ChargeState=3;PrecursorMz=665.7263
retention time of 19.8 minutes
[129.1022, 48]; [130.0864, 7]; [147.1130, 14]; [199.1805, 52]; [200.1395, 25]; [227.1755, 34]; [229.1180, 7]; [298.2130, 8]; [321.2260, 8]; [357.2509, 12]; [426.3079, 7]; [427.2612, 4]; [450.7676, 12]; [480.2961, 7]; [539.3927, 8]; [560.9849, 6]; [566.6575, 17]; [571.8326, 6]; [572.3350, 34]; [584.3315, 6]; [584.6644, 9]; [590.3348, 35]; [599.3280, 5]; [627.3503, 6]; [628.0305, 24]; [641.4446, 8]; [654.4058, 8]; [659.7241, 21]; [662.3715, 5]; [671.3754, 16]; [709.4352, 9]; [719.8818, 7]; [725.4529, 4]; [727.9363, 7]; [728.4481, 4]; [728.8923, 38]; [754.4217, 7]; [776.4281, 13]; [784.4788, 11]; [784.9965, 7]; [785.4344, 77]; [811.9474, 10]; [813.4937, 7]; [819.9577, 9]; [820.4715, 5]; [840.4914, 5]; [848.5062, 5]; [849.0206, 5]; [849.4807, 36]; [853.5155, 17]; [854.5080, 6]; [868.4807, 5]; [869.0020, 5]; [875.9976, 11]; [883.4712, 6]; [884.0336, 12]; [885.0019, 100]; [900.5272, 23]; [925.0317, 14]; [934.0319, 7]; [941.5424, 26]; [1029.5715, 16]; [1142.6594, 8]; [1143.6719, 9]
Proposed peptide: LLAKIDAQLESGDRKPIK
Match confidence: 0.99
Modifications: none | Elemental formula: C88H155N25O27 | Error: +2.3 ppm | Intensity explained: 81% | Cleavages seen: 14 of 17 | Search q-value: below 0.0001 | Species: Akkermansia muciniphila
Interpreted peaks: 129.1022 y1-H2O, 130.0864 y1-NH3, 147.1130 y1, 199.1805 a2, 200.1395 AK internal, 227.1755 b2, 229.1180 ID internal, 298.2130 b3, 321.2260 y5 2+, 357.2509 y3, 426.3079 b4, 427.2612 b8 2+, 450.7676 y8 2+, 539.3927 b5, 566.6575 y15 3+, 571.8326 y10 2+, 590.3348 y16 3+, 627.3503 y11-NH3 2+, 628.0305 y17 3+, 641.4446 y5, 659.7241 precursor-H2O 3+, 662.3715 y12-H2O 2+, 671.3754 y12 2+, 719.8818 y13-H2O 2+, 725.4529 b7, 728.8923 y13 2+, 776.4281 y14-H2O 2+, 785.4344 y14 2+, 813.4937 y7, 819.9577 b15 2+, 849.4807 y15 2+, 853.5155 b8, 875.9976 y16-H2O 2+, 885.0019 y16 2+, 900.5272 y8, 925.0317 b17 2+, 941.5424 y17 2+, 1029.5715 y9, 1142.6594 y10, 1143.6719 y10 13C

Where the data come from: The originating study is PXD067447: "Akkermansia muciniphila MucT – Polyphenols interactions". Species sampled: Akkermansia muciniphila ATCC BAA-835. Digested with trypsin. How were the spectra acquired? On Orbitrap Exploris 480, using HCD.